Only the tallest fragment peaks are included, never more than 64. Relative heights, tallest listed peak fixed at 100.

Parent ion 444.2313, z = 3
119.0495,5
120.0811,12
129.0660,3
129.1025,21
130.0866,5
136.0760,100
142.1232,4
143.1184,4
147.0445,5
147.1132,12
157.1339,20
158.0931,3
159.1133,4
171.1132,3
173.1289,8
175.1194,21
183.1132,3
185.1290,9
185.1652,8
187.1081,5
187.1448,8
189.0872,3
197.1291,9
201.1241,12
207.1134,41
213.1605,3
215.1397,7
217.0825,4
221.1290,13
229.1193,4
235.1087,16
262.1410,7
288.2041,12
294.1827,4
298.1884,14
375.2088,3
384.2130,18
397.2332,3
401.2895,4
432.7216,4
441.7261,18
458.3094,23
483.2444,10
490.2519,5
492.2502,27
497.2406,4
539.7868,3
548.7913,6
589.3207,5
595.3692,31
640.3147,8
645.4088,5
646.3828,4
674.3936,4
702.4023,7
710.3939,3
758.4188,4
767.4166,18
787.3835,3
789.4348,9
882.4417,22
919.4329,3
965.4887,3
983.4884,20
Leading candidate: YALTN[Deamidated]GDHGIIR - 99%
Modified residues: deamidation on N5 | Calculated mass: 1329.6677 Da | Precursor mass error: +3.3 ppm | Intensity explained: 71% | Cleavages seen: 10 of 11 | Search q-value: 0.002 | Residues the ladder does not order: Y1-A2
Fragment matches: 136.0760: imm. Y | 143.1184: internal-GI-CO | 157.1339: internal-AL-CO | 158.0931: y1-NH3 | 171.1132: internal-GI | 175.1194: y1 | 185.1290: internal-AL | 187.1448: internal-LT-CO | 189.0872: internal-TN[Deamidated]-CO | 197.1291: internal-LT-H2O | 207.1134: a2 | 215.1397: internal-LT | 217.0825: internal-TN[Deamidated] | 235.1087: b2 | 288.2041: y2 | 298.1884: y5²⁺ | 375.2088: y7-H2O²⁺ | 384.2130: y7²⁺ | 401.2895: y3 | 432.7216: y8-H2O²⁺ | 441.7261: y8²⁺ | 458.3094: y4 | 483.2444: y9-H2O²⁺ | 492.2502: y9²⁺ | 539.7868: y10-H2O²⁺ | 548.7913: y10²⁺ | 595.3692: y5 | 710.3939: y6 | 767.4166: y7 | 882.4417: y8 | 965.4887: y9-H2O | 983.4884: y9

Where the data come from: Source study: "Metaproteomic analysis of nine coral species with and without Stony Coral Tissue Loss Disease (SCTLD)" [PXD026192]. The proteins were cleaved with trypsin. Spectrometer: Orbitrap Fusion Lumos.